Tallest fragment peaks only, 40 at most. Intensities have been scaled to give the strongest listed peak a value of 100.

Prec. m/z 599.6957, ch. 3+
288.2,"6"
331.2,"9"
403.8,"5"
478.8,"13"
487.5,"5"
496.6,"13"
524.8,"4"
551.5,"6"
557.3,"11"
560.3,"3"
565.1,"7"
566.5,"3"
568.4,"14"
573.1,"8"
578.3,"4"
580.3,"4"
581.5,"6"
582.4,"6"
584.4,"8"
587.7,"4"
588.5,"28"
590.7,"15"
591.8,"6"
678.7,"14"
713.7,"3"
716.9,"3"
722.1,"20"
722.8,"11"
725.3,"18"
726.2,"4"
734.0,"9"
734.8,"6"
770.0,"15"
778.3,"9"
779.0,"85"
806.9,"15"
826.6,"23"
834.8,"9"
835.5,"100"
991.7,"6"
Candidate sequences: {"KLISGIH(+57.02)PPPQKLPSK": 0.30}
Fragment ions: 331.2 y3, 991.7 y9, 496.6 y9(2+), 678.7 y12(2+), 722.1 y13(2+), 778.3 y14(2+), 834.8 y15(2+), 557.3 y15(3+), 734.0 b13(2+), 487.5 y9-18(2+)

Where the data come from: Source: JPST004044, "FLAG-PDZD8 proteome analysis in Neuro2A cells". The material is from Mus musculus. Sample conditions: strain: Neuro2A; material: cells; extract: FLAG immunoprecipitate. For digestion, trypsin was used. Mass spectrometer: LTQ Orbitrap. Fragment m/z values are accurate only to about 0.5.